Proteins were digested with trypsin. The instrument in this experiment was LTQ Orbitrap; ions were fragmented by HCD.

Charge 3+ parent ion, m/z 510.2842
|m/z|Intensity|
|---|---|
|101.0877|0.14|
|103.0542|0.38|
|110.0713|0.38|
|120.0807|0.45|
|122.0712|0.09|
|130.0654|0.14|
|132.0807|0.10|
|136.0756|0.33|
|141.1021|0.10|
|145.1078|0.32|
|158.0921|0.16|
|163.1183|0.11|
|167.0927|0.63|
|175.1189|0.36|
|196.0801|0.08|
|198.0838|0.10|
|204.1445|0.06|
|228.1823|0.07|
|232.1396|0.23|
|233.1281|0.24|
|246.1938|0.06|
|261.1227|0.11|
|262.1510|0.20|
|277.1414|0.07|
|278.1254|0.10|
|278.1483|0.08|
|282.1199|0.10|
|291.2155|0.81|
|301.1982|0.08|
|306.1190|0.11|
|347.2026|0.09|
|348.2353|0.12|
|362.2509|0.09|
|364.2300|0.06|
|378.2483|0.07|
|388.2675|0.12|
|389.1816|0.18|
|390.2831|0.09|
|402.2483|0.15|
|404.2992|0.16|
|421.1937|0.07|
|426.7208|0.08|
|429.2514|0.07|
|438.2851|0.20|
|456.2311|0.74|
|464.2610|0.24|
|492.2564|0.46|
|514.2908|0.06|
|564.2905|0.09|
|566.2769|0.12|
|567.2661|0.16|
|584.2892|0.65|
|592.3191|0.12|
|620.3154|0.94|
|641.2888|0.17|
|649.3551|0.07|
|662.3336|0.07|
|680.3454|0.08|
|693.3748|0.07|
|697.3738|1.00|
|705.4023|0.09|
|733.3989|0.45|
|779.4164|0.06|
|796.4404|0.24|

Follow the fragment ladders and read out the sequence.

The precursor m/z of 510.2842 at charge 3+ translates to a neutral mass of 1527.831 Da.

y series, read from the C-terminus, starting from water plus a proton (19.018):
y1 175.1189: +156.1011 = R
y2 262.1510: +87.0321 = S
y3 456.2311: +194.0801 = H(+57.02)
y4 584.2892: +128.0581 = Q
y5 697.3738: +113.0846 = L/I
y6 796.4404: +99.0666 = V
Taking the last y ion from MH+ leaves 732.40 = residues not identified by this step

b series, read from the N-terminus, starting from a proton (1.007):
b1 232.1396: +231.1323 = S with the terminal +144.10
b3 492.2564: +260.1168 = perhaps L/I + M(+15.99), or P + Y (order unknown)
b4 620.3154: +128.0590 = Q
b5 733.3989: +113.0835 = L/I

Result: (itraq4)-S[260.1168 Da]QLVLQH(cam)SR, incomplete where a mass is shown. L is written for L/I.

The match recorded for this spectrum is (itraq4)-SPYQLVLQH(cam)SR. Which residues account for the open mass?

PY weighs 260.116, for the gap of 260.1168.
Peptide mass: 1527.828 Da (calculated).

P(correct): 90%
Annotated peaks:
y1+	175.1189
y2+	262.1510
y3+	456.2311
y4+	584.2892
y5+	697.3738
y6+	796.4404
y10++	649.3551
b1+	232.1396
b3+	492.2564
b4+	620.3154
b5+	733.3989
y1-NH3+	158.0921
y4-H2O+	566.2769
y4-NH3+	567.2661
y5-NH3+	680.3454
y6-NH3+	779.4164
y9-NH3++	592.3191
a1+	204.1445
a2+	301.1982
a3+	464.2610
a5+	705.4023
int PY-CO	233.1281
int PY	261.1227
int H(cam)S	282.1199
int PYQ	389.1816
H immonium	110.0713
Y immonium	136.0756
tag ion	145.1078